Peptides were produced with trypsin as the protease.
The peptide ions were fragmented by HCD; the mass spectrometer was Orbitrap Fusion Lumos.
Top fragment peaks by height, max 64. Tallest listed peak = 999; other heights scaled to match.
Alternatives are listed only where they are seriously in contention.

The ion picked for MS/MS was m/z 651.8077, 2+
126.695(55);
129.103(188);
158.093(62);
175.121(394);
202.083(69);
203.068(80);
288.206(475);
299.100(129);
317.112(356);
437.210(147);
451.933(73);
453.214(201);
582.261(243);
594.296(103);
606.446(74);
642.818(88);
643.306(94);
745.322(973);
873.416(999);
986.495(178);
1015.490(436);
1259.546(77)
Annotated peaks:
  175.12 y1
  453.21 y3
  582.26 y4
  745.32 y5
  873.42 y6
  437.21 y6²⁺
  986.50 y7
  594.30 y9²⁺
  203.07 b2
  317.11 b3
  158.09 y1-NH3
  299.10 b3-H2O
  202.08 internal SN
Likeliest peptide: DSNIKYEYDR
Conf.: high
Bonds covered: 8 of 9; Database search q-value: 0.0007; Precursor neutral mass: 1301.601 Da; Order not shown by the fragments: Y8-D9